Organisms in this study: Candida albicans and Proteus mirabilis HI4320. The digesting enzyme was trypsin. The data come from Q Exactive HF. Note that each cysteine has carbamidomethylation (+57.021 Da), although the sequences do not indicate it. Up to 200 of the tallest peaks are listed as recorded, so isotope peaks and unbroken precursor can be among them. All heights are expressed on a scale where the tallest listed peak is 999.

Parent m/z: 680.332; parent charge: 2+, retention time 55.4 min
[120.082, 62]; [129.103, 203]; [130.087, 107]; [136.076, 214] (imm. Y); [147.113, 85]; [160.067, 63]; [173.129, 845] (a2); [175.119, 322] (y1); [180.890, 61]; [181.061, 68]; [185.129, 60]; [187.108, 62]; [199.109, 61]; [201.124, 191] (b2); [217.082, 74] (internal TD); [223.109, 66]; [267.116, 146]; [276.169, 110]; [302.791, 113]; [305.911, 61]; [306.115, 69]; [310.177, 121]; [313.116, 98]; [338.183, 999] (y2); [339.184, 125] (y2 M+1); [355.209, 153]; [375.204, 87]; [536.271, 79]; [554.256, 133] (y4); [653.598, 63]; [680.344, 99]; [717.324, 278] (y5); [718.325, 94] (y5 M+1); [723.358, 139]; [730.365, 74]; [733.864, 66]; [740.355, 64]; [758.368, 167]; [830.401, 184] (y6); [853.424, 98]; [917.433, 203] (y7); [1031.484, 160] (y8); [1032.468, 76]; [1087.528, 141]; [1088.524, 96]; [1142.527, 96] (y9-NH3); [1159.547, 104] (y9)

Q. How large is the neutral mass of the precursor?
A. Neutral mass = 2 × (m/z − 1.00728) = 1358.649 Da.

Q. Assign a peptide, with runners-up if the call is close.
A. SIQNSLYTDYR - very high, 99%

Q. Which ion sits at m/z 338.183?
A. m/z 338.183, ion y2, the last 2 residues (YR), charge 1+.

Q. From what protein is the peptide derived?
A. Paraquat-inducible protein B (pqiB, B4EVC9, Proteus mirabilis), residues 280 to 290.